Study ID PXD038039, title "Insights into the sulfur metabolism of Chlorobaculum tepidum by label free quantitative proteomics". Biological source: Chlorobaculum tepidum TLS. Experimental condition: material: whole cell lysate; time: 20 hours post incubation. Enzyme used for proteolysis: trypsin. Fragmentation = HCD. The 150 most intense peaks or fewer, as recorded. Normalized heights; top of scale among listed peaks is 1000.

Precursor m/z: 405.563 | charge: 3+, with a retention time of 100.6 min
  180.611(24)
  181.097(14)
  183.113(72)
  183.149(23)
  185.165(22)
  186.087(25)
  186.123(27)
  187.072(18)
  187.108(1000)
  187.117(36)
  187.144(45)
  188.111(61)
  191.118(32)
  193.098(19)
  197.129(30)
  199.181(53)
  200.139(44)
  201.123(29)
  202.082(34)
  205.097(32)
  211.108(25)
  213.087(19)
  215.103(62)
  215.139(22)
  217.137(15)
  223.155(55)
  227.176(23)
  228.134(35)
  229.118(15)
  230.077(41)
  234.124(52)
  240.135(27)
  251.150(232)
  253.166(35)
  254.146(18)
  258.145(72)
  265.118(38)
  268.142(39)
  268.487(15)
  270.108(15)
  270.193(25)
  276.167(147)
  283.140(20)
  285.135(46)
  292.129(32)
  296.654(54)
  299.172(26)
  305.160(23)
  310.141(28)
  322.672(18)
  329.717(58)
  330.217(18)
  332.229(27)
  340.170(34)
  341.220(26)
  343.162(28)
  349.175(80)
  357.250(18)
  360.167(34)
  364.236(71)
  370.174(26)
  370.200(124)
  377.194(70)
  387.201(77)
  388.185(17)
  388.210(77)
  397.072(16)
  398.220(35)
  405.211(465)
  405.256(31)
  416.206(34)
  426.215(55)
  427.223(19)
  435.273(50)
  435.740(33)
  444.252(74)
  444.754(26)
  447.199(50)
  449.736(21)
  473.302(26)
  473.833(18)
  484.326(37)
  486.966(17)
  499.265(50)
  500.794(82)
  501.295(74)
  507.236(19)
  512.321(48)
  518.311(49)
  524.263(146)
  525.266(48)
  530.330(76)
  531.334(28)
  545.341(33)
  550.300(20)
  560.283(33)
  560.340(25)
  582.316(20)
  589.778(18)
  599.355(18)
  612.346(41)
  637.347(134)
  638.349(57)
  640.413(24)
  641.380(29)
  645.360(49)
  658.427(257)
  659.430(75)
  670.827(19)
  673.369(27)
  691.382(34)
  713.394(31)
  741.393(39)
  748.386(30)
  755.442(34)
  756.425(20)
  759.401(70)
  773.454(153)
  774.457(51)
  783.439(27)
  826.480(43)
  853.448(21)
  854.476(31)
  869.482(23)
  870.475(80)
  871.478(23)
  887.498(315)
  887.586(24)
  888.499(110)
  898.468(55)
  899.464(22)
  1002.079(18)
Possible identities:
#1 DVINDLRLEK	0.99
Mods: none
Molecular formula: C52H91N15O18
Theoretical neutral mass: 1213.6667 Da
Cleavages seen: 5 of 9
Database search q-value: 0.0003
Protein match: Hydrogenase/sulfur reductase, beta subunit (hydB-1, Q8KB98)
Location: 336-345
Organism: Chlorobaculum tepidum
Measured neutral mass: 1213.667 Da
Order not shown by the fragments: D1-V2, R7-K10
Annotated peaks:
m/z 187.108: a2
m/z 188.111: a2 M+1
m/z 215.103: b2
m/z 258.145: y2-18
m/z 329.717: y5^2+
m/z 330.217: y5^2+ M+1
m/z 343.162: int. IND
m/z 435.740: y7-17^2+
m/z 444.252: y7^2+
m/z 444.754: y7^2+ M+1
m/z 499.265: int. NDLR
m/z 500.794: y8^2+
m/z 501.295: y8^2+ M+1
m/z 512.321: int. LRLE
m/z 545.341: y4
m/z 640.413: y5-18
m/z 658.427: y5
m/z 659.430: y5 M+1
m/z 755.442: y6-18
m/z 756.425: y6-17
m/z 773.454: y6
m/z 774.457: y6 M+1
m/z 869.482: y7-18
m/z 870.475: y7-17
m/z 871.478: y7-17 M+1
m/z 887.498: y7
m/z 888.499: y7 M+1